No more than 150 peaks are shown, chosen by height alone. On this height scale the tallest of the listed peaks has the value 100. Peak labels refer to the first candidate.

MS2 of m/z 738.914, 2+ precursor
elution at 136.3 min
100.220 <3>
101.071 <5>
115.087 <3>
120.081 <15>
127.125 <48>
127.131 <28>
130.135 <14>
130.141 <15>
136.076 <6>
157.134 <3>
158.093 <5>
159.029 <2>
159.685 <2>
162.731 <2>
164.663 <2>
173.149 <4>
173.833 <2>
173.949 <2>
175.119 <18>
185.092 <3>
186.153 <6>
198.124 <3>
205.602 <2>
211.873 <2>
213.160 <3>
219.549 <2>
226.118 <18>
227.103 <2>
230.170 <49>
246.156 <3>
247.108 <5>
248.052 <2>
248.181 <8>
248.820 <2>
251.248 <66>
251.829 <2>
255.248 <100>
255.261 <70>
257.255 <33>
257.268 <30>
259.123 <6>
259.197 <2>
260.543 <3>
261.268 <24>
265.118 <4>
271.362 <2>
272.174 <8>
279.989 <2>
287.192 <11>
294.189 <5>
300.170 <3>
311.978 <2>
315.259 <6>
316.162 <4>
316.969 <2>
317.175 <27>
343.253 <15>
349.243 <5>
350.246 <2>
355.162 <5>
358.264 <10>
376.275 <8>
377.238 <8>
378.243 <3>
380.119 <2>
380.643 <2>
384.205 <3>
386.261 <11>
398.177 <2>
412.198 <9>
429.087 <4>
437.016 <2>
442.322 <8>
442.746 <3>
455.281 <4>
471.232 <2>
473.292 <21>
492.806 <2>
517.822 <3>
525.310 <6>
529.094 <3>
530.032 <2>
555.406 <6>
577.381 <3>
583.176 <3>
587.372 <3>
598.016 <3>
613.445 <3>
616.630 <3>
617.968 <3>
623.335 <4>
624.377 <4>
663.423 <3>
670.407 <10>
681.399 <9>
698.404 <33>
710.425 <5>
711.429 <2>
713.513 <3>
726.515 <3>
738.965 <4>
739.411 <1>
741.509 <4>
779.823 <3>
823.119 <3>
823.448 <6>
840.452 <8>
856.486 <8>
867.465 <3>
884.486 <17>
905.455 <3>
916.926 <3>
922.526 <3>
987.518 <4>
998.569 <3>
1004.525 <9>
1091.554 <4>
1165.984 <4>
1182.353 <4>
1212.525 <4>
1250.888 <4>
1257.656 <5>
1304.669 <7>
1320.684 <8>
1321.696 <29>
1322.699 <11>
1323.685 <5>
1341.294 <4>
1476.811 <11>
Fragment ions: 230.170 = intact tag | 127.125 = tag reporter | 698.404 = b5 | 127.131 = tag reporter | 473.292 = b3 | 175.119 = y1 | 884.486 = b6 | 130.141 = tag reporter | 120.081 = imm F | 130.135 = tag reporter | 287.192 = b1 | 1476.811 = precursor | 386.261 = b2 | 358.264 = a2 | 670.407 = a5 | 1004.525 = y8 | 856.486 = a6 | 158.093 = y1-NH3 | 101.071 = imm Q | 316.162 = y3-NH3 | 1091.554 = y9 | 455.281 = b3-H2O | 246.156 = y2 | 259.197 = a1
Plausible peptides:
  [TMT6plex]-GVSPQWLFSAR (0.99)
Calculated mass: 1475.8088 Da | Intensity explained: 31% | Bond coverage: 7 of 10 | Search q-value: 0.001 | Taxon: Cyprinodon variegatus | Measured neutral mass: 1475.813 Da
Probably co-isolated: [TMT6plex]-LVLVSLSC[Carbamidomethyl]K[TMT6plex] (2+), giving 376.275 = y1 | 442.322 = b2 | 555.406 = b3 | 623.335 = y3 | 741.509 = b5 | 922.526 = y6

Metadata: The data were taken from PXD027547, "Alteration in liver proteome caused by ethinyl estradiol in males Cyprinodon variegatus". This sample is of Cyprinodon variegatus origin. Experimental condition: run type: fraction series; material: liver; sex: male; TMT mix: 5 ethinyl estradiol 100 ng/L pools and 5 solvent control (DMSO) pools; time: 7 days exposure. For digestion, trypsin was used. Mass spectrometer: LTQ Orbitrap Elite.